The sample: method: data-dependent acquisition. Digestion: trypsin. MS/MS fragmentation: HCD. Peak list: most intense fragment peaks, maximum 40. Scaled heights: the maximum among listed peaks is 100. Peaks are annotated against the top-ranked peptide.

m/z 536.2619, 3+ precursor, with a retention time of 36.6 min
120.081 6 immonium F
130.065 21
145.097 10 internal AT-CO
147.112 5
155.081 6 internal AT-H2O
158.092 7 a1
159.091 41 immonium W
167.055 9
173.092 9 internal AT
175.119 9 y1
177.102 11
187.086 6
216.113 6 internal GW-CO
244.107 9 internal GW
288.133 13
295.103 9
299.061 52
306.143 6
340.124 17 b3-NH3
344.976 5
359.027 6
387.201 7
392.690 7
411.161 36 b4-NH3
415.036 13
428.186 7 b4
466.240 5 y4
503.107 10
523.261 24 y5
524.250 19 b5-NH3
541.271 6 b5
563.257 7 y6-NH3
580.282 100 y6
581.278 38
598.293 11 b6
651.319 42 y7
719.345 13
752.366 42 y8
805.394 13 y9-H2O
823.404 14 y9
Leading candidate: (+57.02)-QGNALGWATAGGSGFR (confidence 0.50)
Observed mass: 1605.764 Da